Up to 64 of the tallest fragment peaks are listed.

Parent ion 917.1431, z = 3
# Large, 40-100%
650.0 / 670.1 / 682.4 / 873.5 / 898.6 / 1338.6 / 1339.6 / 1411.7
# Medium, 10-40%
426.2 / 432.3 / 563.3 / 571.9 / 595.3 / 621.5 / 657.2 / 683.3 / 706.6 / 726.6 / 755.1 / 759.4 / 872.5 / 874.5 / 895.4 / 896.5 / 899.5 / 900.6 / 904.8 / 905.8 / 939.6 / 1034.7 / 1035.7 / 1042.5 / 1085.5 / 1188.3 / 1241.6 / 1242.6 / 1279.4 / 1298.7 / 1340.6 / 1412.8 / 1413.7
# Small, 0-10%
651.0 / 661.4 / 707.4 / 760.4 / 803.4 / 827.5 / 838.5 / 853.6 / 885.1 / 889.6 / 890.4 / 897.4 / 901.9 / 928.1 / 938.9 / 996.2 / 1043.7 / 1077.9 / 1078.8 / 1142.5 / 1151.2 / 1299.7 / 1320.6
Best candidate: (tmt)-AFDPVNPDGVGLPAQFGGVSYGTVR
Assignment confidence: 0.99
Calculated mass: 2748.4074 Da; Intensity explained: 75%; Backbone bonds with an ion: 15 of 24; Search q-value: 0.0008; Measured neutral mass: 2748.407 Da; Cleavage: one end was not made by the enzyme
Annotated peaks: y4 at 432.3 | b3 at 563.3 | y5 at 595.3 | y12^2 at 621.5 | b11^2 at 650.0 | y13^2 at 670.1 | y6 at 682.4 | y6+i at 683.3 | b12^2 at 706.6 | y14^2 at 726.6 | y15^2 or b13^2 at 755.1 | b5 at 759.4 | b5+i at 760.4 | y8 at 838.5 | b6 at 873.5 | b6+i at 874.5 | y9 at 895.4 | y9+i at 896.5 | b16^2 at 928.1 | y19^2 at 938.9 | y20^2 at 996.2 | b19^2 at 1034.7 | y10 at 1042.5 | y10+i at 1043.7 | b20^2 at 1077.9 | b8 at 1085.5 | b9 at 1142.5 | b22^2 at 1188.3 | y12 or b10 at 1241.6 | b24-18^2 at 1279.4 | b11 at 1298.7 | b11+i at 1299.7 | y13-18 at 1320.6 | y13 at 1338.6 | y13+i at 1339.6 | b12 at 1411.7 | b12+i at 1412.8

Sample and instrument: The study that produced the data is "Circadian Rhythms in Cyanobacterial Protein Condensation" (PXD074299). In terms of species, the sample is from Synechococcus elongatus PCC 7942 = FACHB-805. Sample conditions: strain: PCC 7942; time: dawn; extract: insoluble pellet fraction. The protease here was trypsin. Acquired on Orbitrap Fusion Lumos with CID. Fragment m/z values are accurate only to about 0.5.